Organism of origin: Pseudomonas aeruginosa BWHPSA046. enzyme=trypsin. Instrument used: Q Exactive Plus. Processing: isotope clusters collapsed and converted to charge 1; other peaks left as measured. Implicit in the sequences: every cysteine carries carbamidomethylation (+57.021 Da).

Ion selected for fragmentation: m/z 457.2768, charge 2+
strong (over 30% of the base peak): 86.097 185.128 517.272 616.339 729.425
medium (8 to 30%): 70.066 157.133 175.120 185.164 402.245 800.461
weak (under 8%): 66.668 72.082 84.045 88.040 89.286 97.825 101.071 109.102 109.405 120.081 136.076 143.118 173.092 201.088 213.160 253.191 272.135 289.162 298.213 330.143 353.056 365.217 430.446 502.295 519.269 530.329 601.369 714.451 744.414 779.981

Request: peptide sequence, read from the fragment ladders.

For precursor m/z 457.2768 and charge 2+: neutral mass 912.539 Da.

y series read C-terminus first; origin at water plus a proton (19.018):
y1 175.120: +156.102 = R
y2 289.162: +114.042 = N
y3 402.245: +113.083 = L/I
y4 517.272: +115.027 = D
y5 616.339: +99.067 = V
y6 729.425: +113.086 = L/I
y7 800.461: +71.036 = A
Delta (MH+ - last y): 113.09 = L/I

Stepping through the b ions from the N-terminus, beginning from a proton (1.007):
b2 185.128: +184.121 = possibly A + L/I (order not shown)
b3 298.213: +113.085 = L/I

The matched peptide is LALVDLNR, calculated mass 912.539 Da. Note that the steps do not separate L from I.

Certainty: 0.99
Ions assigned:
y1 175.12
y2 289.16
y3 402.25
y4 517.27
y5 616.34
y6 729.43
y6++ 365.22
y7 800.46
b2 185.13
b3 298.21
y2-NH3 272.14
a2 157.13
internal LV-CO 185.16
internal LV 213.16
imm(V) 72.08
imm(L/I) 86.10
imm(D) 88.04